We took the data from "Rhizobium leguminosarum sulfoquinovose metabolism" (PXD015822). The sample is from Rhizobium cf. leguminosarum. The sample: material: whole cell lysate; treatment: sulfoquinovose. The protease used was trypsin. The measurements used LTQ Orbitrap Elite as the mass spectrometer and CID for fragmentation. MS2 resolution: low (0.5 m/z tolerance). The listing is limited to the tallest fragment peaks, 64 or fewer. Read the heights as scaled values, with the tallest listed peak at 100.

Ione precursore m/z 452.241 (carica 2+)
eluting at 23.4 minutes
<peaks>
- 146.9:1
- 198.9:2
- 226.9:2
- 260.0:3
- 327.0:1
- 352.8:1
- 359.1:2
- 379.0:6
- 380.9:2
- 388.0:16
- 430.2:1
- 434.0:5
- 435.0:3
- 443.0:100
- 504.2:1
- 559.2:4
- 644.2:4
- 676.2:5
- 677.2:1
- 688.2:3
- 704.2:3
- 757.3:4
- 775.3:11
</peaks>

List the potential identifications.
GASEEAVLK [0.99]

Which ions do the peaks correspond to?
- 260.0: y2
- 359.1: y3
- 559.2: y5
- 688.2: y6
- 775.3: y7
- 388.0: y7^2
- 644.2: b7
- 327.0: b4-H2O
- 443.0: prec-H2O^2